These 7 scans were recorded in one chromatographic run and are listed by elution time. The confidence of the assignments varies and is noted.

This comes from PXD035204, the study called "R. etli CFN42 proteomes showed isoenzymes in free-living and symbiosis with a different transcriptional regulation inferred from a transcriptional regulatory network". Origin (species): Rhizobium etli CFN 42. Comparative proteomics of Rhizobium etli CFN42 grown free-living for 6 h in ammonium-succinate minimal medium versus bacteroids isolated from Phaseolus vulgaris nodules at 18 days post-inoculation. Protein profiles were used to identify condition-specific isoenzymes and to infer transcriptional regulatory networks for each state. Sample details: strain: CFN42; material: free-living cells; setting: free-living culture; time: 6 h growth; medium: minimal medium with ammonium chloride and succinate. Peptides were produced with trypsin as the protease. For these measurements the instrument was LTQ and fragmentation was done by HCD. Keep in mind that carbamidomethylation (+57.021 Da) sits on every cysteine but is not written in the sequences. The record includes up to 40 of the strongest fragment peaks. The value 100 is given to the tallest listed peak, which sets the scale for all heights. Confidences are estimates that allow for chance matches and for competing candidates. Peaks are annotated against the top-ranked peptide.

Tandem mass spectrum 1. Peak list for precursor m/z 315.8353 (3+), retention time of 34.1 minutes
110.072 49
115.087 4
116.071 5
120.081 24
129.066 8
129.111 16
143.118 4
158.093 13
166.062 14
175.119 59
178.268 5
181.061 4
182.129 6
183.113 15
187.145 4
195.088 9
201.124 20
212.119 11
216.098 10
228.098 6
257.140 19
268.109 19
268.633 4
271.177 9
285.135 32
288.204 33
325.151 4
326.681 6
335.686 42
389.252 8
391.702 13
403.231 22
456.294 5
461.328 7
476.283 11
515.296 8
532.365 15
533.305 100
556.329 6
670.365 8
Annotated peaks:
175.119  y1
288.204  y2
389.252  y3
476.283  y4
533.305  y5
670.365  y6
335.686  y6(2+)
129.066  b2
158.093  y1-NH3
271.177  y2-NH3
515.296  y5-H2O
326.681  y6-H2O(2+)
195.088  internal-HG
257.140  internal-FH-CO
285.135  internal-FH
110.072  immonium H
120.081  immonium F
Match: GAFHGSTLR
Estimated confidence: 0.99
Mass error: +1.3 ppm; Protein match: Hypothetical conserved protein (RHE_CH03157, Q2K5G3); Location: 134-142; Protein's organism: Rhizobium etli

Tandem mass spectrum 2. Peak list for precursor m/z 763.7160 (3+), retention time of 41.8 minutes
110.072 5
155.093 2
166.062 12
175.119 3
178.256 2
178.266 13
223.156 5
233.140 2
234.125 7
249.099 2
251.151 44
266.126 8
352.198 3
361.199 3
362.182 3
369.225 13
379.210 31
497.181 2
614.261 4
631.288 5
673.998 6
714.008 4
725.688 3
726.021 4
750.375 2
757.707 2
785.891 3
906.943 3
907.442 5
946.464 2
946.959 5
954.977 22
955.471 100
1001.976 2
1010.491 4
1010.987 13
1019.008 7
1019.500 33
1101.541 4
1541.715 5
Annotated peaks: nothing assigned
Match: none found

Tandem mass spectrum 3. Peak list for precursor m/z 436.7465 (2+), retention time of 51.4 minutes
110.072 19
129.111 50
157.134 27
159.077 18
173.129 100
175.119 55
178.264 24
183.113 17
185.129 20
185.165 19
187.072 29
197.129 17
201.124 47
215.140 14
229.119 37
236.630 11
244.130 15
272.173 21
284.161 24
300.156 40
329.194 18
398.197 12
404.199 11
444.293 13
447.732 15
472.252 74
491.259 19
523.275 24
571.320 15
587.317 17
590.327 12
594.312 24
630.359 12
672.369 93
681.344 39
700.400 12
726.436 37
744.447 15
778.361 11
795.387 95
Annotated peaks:
175.119  y1
444.293  y4
187.072  b2
159.077  a2
Match: GEEIVVAR
Estimated confidence: 0.45
Competing matches: TALSVEPR (prob. 0.20); another sequence or form (prob. 0.35)
The evidence is split between these peptides.
Probable co-eluting peptide: IDALVNSAGHGPR (3+), giving b2 229.119, y2 272.173, b3 300.156, y3 329.194, y5 523.275, y6 594.312, y7 681.344, y8 795.387

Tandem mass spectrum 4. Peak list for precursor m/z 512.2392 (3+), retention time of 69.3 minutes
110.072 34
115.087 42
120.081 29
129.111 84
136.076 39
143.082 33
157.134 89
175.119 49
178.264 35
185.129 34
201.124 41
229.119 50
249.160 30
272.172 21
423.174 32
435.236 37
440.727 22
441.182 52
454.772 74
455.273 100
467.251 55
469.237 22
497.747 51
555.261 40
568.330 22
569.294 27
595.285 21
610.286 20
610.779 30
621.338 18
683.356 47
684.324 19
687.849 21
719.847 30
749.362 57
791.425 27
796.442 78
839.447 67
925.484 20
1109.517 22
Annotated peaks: nothing assigned
Match: unassigned

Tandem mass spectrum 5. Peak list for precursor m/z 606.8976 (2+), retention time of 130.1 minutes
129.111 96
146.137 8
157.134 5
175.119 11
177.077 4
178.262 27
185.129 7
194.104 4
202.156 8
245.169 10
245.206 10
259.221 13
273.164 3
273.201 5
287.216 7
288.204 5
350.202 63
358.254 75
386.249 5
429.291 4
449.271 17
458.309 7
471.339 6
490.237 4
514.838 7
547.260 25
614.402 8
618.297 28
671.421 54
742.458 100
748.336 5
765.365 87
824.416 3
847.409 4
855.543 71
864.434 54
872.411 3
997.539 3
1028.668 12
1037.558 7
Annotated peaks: nothing assigned
Match: no reliable match

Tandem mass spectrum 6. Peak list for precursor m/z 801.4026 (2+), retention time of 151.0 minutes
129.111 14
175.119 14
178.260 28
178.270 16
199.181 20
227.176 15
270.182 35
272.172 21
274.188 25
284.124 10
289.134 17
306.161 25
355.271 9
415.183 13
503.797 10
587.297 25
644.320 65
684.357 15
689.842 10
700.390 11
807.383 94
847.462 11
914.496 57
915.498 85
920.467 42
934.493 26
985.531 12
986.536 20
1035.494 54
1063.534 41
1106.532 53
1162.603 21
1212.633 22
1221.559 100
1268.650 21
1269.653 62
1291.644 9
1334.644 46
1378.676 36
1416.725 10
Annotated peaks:
175.119  y1
274.188  y2
914.496  y8
985.531  y9
1268.650  y12
306.161  a2
Match: WFGPEAPVTLDDVR
Estimated confidence: 0.85
Competing matches: another sequence or form (prob. 0.15)
Mass error: +1.3 ppm; Protein match: Mannonate dehydratase (uxuAb, Q2K1T3); Location: 7-20; Protein's organism: Rhizobium etli

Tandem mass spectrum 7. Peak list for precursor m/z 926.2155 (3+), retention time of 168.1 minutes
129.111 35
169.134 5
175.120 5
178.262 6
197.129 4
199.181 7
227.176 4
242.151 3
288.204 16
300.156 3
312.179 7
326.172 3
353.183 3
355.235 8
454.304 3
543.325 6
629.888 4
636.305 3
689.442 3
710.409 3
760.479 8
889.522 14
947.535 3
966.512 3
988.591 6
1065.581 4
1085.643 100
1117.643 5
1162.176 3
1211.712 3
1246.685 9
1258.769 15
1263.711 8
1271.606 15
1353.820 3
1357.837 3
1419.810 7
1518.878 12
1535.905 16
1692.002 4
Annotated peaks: nothing assigned
Match: not identified